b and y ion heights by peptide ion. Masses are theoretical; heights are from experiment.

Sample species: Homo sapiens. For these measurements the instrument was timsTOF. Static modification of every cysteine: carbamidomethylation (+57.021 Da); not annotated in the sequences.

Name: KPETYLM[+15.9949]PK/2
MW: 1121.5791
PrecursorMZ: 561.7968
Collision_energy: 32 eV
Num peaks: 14
226.155 100 b2
244.166 39 y2
355.198 72 b3
391.201 49 y3
456.245 64 b4
504.285 90 y4
619.309 72 b5
667.348 43 y5
732.393 95 b6
768.396 92 y6
879.428 46 b7
897.439 43 y7
976.481 76 b8
994.491 54 y8

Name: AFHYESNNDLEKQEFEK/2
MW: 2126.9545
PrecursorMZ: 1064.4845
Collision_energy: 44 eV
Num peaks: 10
356.172 100 b3
423.224 34 y3
519.235 34 b4
648.278 33 b5
680.325 61 y5
1050.547 30 y8
1078.422 58 b9
1165.573 57 y9
1279.616 43 y10
1320.549 48 b11

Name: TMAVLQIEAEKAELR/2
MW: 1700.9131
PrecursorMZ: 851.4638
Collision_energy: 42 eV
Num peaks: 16
233.095 69 b2
304.133 51 b3
403.201 49 b4
516.285 62 b5
616.378 35 y5
644.344 43 b6
745.420 57 y6
757.428 67 b7
816.457 27 y7
886.470 66 b8
945.500 100 y8
957.507 35 b9
1058.584 62 y9
1186.643 38 y10
1299.727 35 y11
1398.795 69 y12

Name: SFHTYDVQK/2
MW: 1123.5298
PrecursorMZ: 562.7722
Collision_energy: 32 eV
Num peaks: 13
275.171 21 y2
372.167 29 b3
374.240 18 y3
473.214 34 b4
489.267 35 y4
636.278 26 b5
652.330 17 y5
751.305 100 b6
753.378 54 y6
850.373 18 b7
890.437 13 y7
978.432 19 b8
1037.505 19 y8